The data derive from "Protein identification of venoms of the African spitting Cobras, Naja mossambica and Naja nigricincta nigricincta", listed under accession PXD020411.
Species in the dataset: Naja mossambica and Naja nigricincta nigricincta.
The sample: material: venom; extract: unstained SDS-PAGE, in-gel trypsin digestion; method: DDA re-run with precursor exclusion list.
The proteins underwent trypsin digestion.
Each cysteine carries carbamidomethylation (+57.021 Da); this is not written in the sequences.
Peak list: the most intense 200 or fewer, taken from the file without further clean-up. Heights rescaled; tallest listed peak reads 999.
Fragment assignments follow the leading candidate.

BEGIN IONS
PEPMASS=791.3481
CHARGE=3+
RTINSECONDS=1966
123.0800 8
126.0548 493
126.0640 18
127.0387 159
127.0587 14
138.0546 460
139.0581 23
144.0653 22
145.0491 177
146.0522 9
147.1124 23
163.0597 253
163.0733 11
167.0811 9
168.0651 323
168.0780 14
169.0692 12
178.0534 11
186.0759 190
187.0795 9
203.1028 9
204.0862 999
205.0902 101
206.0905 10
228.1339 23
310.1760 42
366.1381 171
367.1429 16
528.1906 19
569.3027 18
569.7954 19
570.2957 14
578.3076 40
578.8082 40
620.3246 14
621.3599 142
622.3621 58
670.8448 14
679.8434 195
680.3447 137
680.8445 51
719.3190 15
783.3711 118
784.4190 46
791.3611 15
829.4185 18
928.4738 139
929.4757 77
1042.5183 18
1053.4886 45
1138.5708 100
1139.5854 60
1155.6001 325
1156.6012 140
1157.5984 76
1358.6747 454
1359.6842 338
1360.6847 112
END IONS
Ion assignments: y(1) (147.1124); y(2) (310.1760); y(5) (621.3599); y(6) (784.4190); y(8) (928.4738); y(9) (1042.5183); b(2) (228.1339); ox HexNAc fragment (138.0546); ox HexNAc fragment (144.0653); ox HexNAc-2H2O (168.0651); ox HexNAc-H2O (186.0759); ox HexNAc (204.0862); ox HexHexNAc (366.1381); ox Hex2HexNAc (528.1906); Y0++ (578.3076); Y1++ (679.8434); Y0 (1155.6001); Y1 (1358.6747); ox HexNAc fragment 13C (139.0581); ox HexNAc-2H2O 13C (169.0692); ox HexNAc-H2O 13C (187.0795); ox HexNAc 13C (205.0902); ox HexHexNAc 13C (367.1429); Y0++ 13C (578.8082); y(5) 13C (622.3621); Y1++ 13C (680.3447); Y1++ 13C2 (680.8445); y(8) 13C (929.4757); Y0 13C (1156.6012); Y0 13C2 (1157.5984); Y1 13C (1359.6842); Y1 13C2 (1360.6847)
Plausible peptides:
1. IN[Glycan:HexNAc2Hex5]GSYPTIYK: 0.90
Modified residues: an N-glycan of composition HexNAc2Hex5 on N2
Molecular formula: C100H158N14O51
Theoretical neutral mass: 2371.0200 Da
Precursor error: +1.0 ppm
Matched intensity: 75%
Source protein: Ectonucleotide pyrophosphatase/phosphodiesterase 3 (ENPP3, A0A8C6V7L7)
Neutral mass: 2371.022 Da